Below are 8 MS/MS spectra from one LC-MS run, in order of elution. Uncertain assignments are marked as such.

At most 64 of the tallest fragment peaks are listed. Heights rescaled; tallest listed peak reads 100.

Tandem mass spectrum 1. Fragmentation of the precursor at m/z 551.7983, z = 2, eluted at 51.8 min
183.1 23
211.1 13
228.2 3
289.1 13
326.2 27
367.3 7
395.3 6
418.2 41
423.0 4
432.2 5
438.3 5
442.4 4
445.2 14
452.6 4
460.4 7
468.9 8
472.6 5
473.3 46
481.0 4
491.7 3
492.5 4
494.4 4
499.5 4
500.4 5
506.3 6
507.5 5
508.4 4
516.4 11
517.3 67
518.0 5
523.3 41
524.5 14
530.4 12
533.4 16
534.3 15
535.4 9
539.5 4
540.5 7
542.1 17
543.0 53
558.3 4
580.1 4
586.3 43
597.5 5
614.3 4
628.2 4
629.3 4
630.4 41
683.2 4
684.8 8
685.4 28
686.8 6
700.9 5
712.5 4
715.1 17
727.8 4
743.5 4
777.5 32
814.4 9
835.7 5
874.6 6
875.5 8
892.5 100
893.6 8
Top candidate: (+26)-AIDFLVENR (prob. 0.85)
Theoretical neutral mass: 1101.5819 Da; Order not shown by the fragments: A1-I2, N8-R9
Labelled peaks:
183.1 23 a2
211.1 13 b2
228.2 3 unassigned
289.1 13 y2
326.2 27 b3
367.3 7 unassigned
395.3 6 unassigned
418.2 41 y3
423.0 4 unassigned
432.2 5 unassigned
438.3 5 unassigned
442.4 4 unassigned
445.2 14 a4
452.6 4 unassigned
460.4 7 unassigned
468.9 8 unassigned
472.6 5 unassigned
473.3 46 b4
481.0 4 unassigned
491.7 3 unassigned
492.5 4 unassigned
494.4 4 unassigned
499.5 4 unassigned
500.4 5 unassigned
506.3 6 unassigned
507.5 5 unassigned
508.4 4 unassigned
516.4 11 unassigned
517.3 67 y4
518.0 5 unassigned
523.3 41 unassigned
524.5 14 unassigned
530.4 12 unassigned
533.4 16 unassigned
534.3 15 unassigned
535.4 9 unassigned
539.5 4 unassigned
540.5 7 unassigned
542.1 17 unassigned
543.0 53 p-H2O++
558.3 4 a5
580.1 4 unassigned
586.3 43 b5
597.5 5 unassigned
614.3 4 unassigned
628.2 4 unassigned
629.3 4 unassigned
630.4 41 y5
683.2 4 unassigned
684.8 8 unassigned
685.4 28 b6
686.8 6 unassigned
700.9 5 unassigned
712.5 4 unassigned
715.1 17 unassigned
727.8 4 unassigned
743.5 4 unassigned
777.5 32 y6
814.4 9 b7
835.7 5 unassigned
874.6 6 unassigned
875.5 8 y7-NH3
892.5 100 y7
893.6 8 y7 iso1

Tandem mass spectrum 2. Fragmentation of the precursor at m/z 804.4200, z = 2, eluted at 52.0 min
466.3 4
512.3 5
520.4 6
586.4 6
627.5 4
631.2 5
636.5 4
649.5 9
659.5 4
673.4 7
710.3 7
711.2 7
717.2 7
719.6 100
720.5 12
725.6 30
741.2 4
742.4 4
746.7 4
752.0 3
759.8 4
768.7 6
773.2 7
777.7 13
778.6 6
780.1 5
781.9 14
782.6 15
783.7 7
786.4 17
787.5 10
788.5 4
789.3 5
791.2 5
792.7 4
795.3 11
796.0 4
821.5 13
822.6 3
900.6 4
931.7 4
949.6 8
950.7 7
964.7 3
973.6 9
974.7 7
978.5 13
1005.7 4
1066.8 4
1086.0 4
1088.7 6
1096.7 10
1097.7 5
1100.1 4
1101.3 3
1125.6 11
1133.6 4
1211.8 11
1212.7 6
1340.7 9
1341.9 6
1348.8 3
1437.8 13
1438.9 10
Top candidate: (cam)-LPEDFQTAEFLLK (prob. 0.90)
Theoretical neutral mass: 1606.8243 Da; Order not shown by the fragments: F10-L11, L12-K13
Labelled peaks:
466.3 4 unassigned
512.3 5 b4
520.4 6 y4
586.4 6 unassigned
627.5 4 unassigned
631.2 5 unassigned
636.5 4 unassigned
649.5 9 y5
659.5 4 b5
673.4 7 unassigned
710.3 7 unassigned
711.2 7 unassigned
717.2 7 unassigned
719.6 100 y12++
720.5 12 y6
725.6 30 unassigned
741.2 4 unassigned
742.4 4 unassigned
746.7 4 unassigned
752.0 3 unassigned
759.8 4 unassigned
768.7 6 unassigned
773.2 7 unassigned
777.7 13 unassigned
778.6 6 unassigned
780.1 5 unassigned
781.9 14 unassigned
782.6 15 unassigned
783.7 7 unassigned
786.4 17 unassigned
787.5 10 b6
788.5 4 b6 iso1
789.3 5 unassigned
791.2 5 unassigned
792.7 4 unassigned
795.3 11 p-H2O++
796.0 4 unassigned
821.5 13 y7
822.6 3 y7 iso1
900.6 4 unassigned
931.7 4 unassigned
949.6 8 y8
950.7 7 unassigned
964.7 3 unassigned
973.6 9 unassigned
974.7 7 unassigned
978.5 13 unassigned
1005.7 4 unassigned
1066.8 4 unassigned
1086.0 4 unassigned
1088.7 6 b9
1096.7 10 y9
1097.7 5 y9 iso1
1100.1 4 unassigned
1101.3 3 unassigned
1125.6 11 unassigned
1133.6 4 unassigned
1211.8 11 y10
1212.7 6 y10 iso1
1340.7 9 y11
1341.9 6 y11 iso1
1348.8 3 b11
1437.8 13 y12
1438.9 10 y12 iso1

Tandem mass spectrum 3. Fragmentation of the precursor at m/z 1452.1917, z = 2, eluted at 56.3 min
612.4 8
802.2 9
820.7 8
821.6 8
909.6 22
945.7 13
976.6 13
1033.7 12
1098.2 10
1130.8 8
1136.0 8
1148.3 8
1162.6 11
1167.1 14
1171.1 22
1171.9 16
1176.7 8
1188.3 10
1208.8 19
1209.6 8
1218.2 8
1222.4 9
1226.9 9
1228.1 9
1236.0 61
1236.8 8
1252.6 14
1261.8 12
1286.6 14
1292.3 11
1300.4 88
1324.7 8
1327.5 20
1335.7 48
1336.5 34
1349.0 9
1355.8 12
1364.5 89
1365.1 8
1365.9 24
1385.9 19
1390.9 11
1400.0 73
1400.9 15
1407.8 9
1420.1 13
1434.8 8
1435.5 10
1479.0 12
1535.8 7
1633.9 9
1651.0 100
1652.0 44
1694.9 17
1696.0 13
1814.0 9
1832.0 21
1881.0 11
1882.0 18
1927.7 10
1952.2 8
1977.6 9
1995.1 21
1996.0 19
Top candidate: (+26)-IQDAVLNEYHRLGDTEALEFEEAGAS (prob. 0.75)
Labelled peaks:
612.4 8 unassigned
802.2 9 unassigned
820.7 8 unassigned
821.6 8 unassigned
909.6 22 b8
945.7 13 unassigned
976.6 13 b17++
1033.7 12 unassigned
1098.2 10 unassigned
1130.8 8 unassigned
1136.0 8 unassigned
1148.3 8 unassigned
1162.6 11 unassigned
1167.1 14 unassigned
1171.1 22 unassigned
1171.9 16 unassigned
1176.7 8 unassigned
1188.3 10 unassigned
1208.8 19 unassigned
1209.6 8 unassigned
1218.2 8 unassigned
1222.4 9 unassigned
1226.9 9 unassigned
1228.1 9 unassigned
1236.0 61 b21++
1236.8 8 unassigned
1252.6 14 unassigned
1261.8 12 unassigned
1286.6 14 unassigned
1292.3 11 unassigned
1300.4 88 b22++
1324.7 8 unassigned
1327.5 20 unassigned
1335.7 48 b23++
1336.5 34 unassigned
1349.0 9 unassigned
1355.8 12 unassigned
1364.5 89 b24++
1365.1 8 unassigned
1365.9 24 b11
1385.9 19 unassigned
1390.9 11 unassigned
1400.0 73 b25++
1400.9 15 unassigned
1407.8 9 y14-H2O
1420.1 13 unassigned
1434.8 8 unassigned
1435.5 10 unassigned
1479.0 12 b12
1535.8 7 b13
1633.9 9 b14-NH3
1651.0 100 b14
1652.0 44 b14 iso1
1694.9 17 y16
1696.0 13 y16 iso1
1814.0 9 y17-H2O
1832.0 21 y17
1881.0 11 b16
1882.0 18 unassigned
1927.7 10 unassigned
1952.2 8 b17
1977.6 9 unassigned
1995.1 21 y18
1996.0 19 y18 iso1

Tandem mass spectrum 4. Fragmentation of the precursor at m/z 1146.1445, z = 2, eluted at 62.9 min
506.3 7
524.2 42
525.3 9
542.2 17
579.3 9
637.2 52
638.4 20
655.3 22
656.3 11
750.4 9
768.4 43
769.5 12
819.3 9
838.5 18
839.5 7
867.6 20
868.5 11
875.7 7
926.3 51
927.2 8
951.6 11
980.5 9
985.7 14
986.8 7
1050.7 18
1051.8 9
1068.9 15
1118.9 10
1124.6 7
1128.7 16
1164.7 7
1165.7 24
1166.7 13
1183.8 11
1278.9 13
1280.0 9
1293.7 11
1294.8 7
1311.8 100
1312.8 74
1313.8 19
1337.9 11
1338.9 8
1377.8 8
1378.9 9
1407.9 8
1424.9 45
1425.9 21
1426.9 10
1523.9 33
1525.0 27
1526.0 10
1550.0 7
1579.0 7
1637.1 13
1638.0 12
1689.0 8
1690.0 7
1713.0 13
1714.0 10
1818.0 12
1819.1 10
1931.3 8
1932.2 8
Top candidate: (+26)-EAVDTLIVIPNDRILEIVDK (prob. 0.90)
Theoretical neutral mass: 2290.2784 Da; Order not shown by the fragments: A2-D4, P10-D12, R13-L15, V18-K20
Labelled peaks:
506.3 7 unassigned
524.2 42 b5-H2O
525.3 9 b5-H2O iso1
542.2 17 b5
579.3 9 unassigned
637.2 52 b6-H2O
638.4 20 b6-H2O iso1
655.3 22 b6
656.3 11 b6 iso1
750.4 9 b7-H2O
768.4 43 b7
769.5 12 b7 iso1
819.3 9 y14++
838.5 18 unassigned
839.5 7 unassigned
867.6 20 b8
868.5 11 b8 iso1
875.7 7 y15++
926.3 51 y16++
927.2 8 unassigned
951.6 11 unassigned
980.5 9 b9
985.7 14 y8
986.8 7 y8 iso1
1050.7 18 unassigned
1051.8 9 unassigned
1068.9 15 y19++
1118.9 10 unassigned
1124.6 7 unassigned
1128.7 16 unassigned
1164.7 7 unassigned
1165.7 24 unassigned
1166.7 13 unassigned
1183.8 11 unassigned
1278.9 13 unassigned
1280.0 9 unassigned
1293.7 11 y11-H2O
1294.8 7 unassigned
1311.8 100 y11
1312.8 74 y11 iso1
1313.8 19 unassigned
1337.9 11 unassigned
1338.9 8 unassigned
1377.8 8 unassigned
1378.9 9 unassigned
1407.9 8 y12-NH3
1424.9 45 y12
1425.9 21 y12 iso1
1426.9 10 unassigned
1523.9 33 y13
1525.0 27 y13 iso1
1526.0 10 unassigned
1550.0 7 unassigned
1579.0 7 unassigned
1637.1 13 y14
1638.0 12 y14 iso1
1689.0 8 b15
1690.0 7 b15 iso1
1713.0 13 unassigned
1714.0 10 unassigned
1818.0 12 b16
1819.1 10 b16 iso1
1931.3 8 b17
1932.2 8 b17 iso1

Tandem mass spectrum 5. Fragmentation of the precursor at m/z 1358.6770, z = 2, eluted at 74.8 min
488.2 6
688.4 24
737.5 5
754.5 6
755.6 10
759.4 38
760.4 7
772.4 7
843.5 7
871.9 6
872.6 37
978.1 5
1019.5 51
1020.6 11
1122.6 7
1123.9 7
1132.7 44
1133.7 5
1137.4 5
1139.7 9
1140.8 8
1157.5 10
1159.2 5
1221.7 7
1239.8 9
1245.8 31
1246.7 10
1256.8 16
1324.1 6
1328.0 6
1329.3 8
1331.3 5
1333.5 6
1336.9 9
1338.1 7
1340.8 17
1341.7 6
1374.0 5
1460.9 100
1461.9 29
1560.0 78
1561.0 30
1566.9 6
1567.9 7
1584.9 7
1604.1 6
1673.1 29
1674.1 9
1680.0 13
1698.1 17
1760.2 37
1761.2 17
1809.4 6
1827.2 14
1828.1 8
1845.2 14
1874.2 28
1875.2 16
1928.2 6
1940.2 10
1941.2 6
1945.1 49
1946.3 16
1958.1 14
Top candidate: GSAIDDNVANSIVSQLLFLAAEDPEK (prob. 0.90)
Theoretical neutral mass: 2715.3603 Da; Specificity: one end was not made by the enzyme; Order not shown by the fragments: G1-D5, D6-V8, A21-E22, D23-K26
Labelled peaks:
488.2 6 y4
688.4 24 y6
737.5 5 unassigned
754.5 6 b8-H2O
755.6 10 b8-NH3
759.4 38 y7
760.4 7 y7 iso1
772.4 7 b8
843.5 7 b9
871.9 6 unassigned
872.6 37 y8
978.1 5 unassigned
1019.5 51 y9
1020.6 11 y9 iso1
1122.6 7 unassigned
1123.9 7 unassigned
1132.7 44 y10
1133.7 5 y10 iso1
1137.4 5 y21++
1139.7 9 b12-H2O
1140.8 8 unassigned
1157.5 10 b12
1159.2 5 unassigned
1221.7 7 unassigned
1239.8 9 b13-NH3
1245.8 31 y11
1246.7 10 y11 iso1
1256.8 16 b13
1324.1 6 unassigned
1328.0 6 unassigned
1329.3 8 unassigned
1331.3 5 unassigned
1333.5 6 unassigned
1336.9 9 unassigned
1338.1 7 unassigned
1340.8 17 unassigned
1341.7 6 unassigned
1374.0 5 y12
1460.9 100 y13
1461.9 29 y13 iso1
1560.0 78 y14
1561.0 30 y14 iso1
1566.9 6 b16-H2O
1567.9 7 b16-NH3
1584.9 7 b16
1604.1 6 unassigned
1673.1 29 y15
1674.1 9 y15 iso1
1680.0 13 b17-H2O
1698.1 17 b17
1760.2 37 y16
1761.2 17 y16 iso1
1809.4 6 unassigned
1827.2 14 b18-H2O
1828.1 8 unassigned
1845.2 14 b18
1874.2 28 y17
1875.2 16 y17 iso1
1928.2 6 y18-NH3
1940.2 10 b19-H2O
1941.2 6 unassigned
1945.1 49 y18
1946.3 16 y18 iso1
1958.1 14 b19

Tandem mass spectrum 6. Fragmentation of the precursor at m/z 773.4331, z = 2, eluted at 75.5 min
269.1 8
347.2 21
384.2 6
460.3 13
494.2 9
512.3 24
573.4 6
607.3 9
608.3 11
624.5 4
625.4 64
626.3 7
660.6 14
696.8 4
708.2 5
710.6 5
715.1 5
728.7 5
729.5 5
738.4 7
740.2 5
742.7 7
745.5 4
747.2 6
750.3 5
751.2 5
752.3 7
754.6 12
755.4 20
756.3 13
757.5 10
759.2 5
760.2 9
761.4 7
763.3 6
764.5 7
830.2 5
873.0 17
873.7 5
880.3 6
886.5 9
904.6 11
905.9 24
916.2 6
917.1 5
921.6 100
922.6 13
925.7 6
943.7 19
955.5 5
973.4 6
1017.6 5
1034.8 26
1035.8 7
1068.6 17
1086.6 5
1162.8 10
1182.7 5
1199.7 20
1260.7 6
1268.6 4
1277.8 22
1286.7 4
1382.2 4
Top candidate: (+26)-ELDQLFNSILSLK (prob. 0.85)
Theoretical neutral mass: 1544.8450 Da; Order not shown by the fragments: E1-L2, F6-N7, L12-K13
Labelled peaks:
269.1 8 b2
347.2 21 y3
384.2 6 b3
460.3 13 y4
494.2 9 b4-H2O
512.3 24 b4
573.4 6 y5
607.3 9 b5-H2O
608.3 11 b5-NH3
624.5 4 unassigned
625.4 64 b5
626.3 7 b5 iso1
660.6 14 y6
696.8 4 unassigned
708.2 5 unassigned
710.6 5 unassigned
715.1 5 unassigned
728.7 5 unassigned
729.5 5 unassigned
738.4 7 unassigned
740.2 5 unassigned
742.7 7 unassigned
745.5 4 unassigned
747.2 6 unassigned
750.3 5 unassigned
751.2 5 unassigned
752.3 7 unassigned
754.6 12 b6-H2O
755.4 20 b6-NH3
756.3 13 unassigned
757.5 10 unassigned
759.2 5 unassigned
760.2 9 unassigned
761.4 7 unassigned
763.3 6 unassigned
764.5 7 p-H2O++
830.2 5 unassigned
873.0 17 unassigned
873.7 5 unassigned
880.3 6 unassigned
886.5 9 b7
904.6 11 y8-NH3
905.9 24 unassigned
916.2 6 unassigned
917.1 5 unassigned
921.6 100 y8
922.6 13 y8 iso1
925.7 6 unassigned
943.7 19 unassigned
955.5 5 b8-H2O
973.4 6 b8
1017.6 5 y9-NH3
1034.8 26 y9
1035.8 7 y9 iso1
1068.6 17 b9-H2O
1086.6 5 b9
1162.8 10 y10
1182.7 5 b10-NH3
1199.7 20 b10
1260.7 6 y11-NH3
1268.6 4 b11-H2O
1277.8 22 y11
1286.7 4 b11
1382.2 4 unassigned

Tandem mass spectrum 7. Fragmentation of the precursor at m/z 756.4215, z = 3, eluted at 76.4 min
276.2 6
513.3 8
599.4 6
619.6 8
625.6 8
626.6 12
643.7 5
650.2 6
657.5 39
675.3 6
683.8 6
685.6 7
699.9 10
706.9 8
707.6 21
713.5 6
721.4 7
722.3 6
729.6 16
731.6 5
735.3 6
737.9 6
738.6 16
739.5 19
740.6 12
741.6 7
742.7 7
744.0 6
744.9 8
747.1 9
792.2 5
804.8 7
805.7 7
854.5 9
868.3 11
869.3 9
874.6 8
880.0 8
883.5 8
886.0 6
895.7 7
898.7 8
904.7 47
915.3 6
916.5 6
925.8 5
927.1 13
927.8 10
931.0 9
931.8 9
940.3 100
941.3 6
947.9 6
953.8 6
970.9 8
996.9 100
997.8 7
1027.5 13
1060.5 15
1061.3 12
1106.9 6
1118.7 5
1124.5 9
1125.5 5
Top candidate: ITLSPEGAQ(deam)LLLEEIQAALKE (prob. 0.45)
Labelled peaks:
276.2 6 y2
513.3 8 y5-H2O
599.4 6 unassigned
619.6 8 b12++
625.6 8 unassigned
626.6 12 unassigned
643.7 5 unassigned
650.2 6 unassigned
657.5 39 unassigned
675.3 6 unassigned
683.8 6 unassigned
685.6 7 y12++
699.9 10 unassigned
706.9 8 unassigned
707.6 21 unassigned
713.5 6 unassigned
721.4 7 unassigned
722.3 6 unassigned
729.6 16 unassigned
731.6 5 unassigned
735.3 6 unassigned
737.9 6 unassigned
738.6 16 unassigned
739.5 19 b14-H2O++
740.6 12 unassigned
741.6 7 unassigned
742.7 7 unassigned
744.0 6 unassigned
744.9 8 unassigned
747.1 9 unassigned
792.2 5 unassigned
804.8 7 unassigned
805.7 7 unassigned
854.5 9 unassigned
868.3 11 unassigned
869.3 9 unassigned
874.6 8 unassigned
880.0 8 unassigned
883.5 8 y8-H2O
886.0 6 unassigned
895.7 7 unassigned
898.7 8 b9
904.7 47 b17++
915.3 6 unassigned
916.5 6 unassigned
925.8 5 unassigned
927.1 13 y17++
927.8 10 unassigned
931.0 9 b18-H2O++
931.8 9 unassigned
940.3 100 b18++
941.3 6 unassigned
947.9 6 unassigned
953.8 6 unassigned
970.9 8 y18++
996.9 100 b19++
997.8 7 unassigned
1027.5 13 y19++
1060.5 15 b20++
1061.3 12 unassigned
1106.9 6 unassigned
1118.7 5 unassigned
1124.5 9 b11
1125.5 5 b11 iso1

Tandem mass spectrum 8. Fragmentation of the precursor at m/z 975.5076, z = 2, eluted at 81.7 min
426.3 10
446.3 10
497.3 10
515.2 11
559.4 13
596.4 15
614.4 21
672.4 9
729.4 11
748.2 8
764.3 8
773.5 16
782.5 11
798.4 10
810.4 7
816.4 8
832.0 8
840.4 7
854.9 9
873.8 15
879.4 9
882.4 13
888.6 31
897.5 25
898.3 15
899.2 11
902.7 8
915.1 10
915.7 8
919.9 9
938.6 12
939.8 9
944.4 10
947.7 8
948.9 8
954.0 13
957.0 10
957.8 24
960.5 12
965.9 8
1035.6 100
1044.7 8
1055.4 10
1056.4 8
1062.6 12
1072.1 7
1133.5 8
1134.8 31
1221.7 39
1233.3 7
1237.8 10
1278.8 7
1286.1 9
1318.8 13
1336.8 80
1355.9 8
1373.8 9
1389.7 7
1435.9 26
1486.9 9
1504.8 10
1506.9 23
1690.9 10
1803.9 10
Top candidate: unidentified

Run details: Source species: Bacillus subtilis subsp. subtilis str. 168. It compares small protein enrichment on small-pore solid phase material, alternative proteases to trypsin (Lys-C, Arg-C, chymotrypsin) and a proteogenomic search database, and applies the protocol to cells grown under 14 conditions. Proteolysis was carried out with trypsin. The method of fragmentation was CID. Fragments were measured at unit resolution, so match them within 0.5 m/z.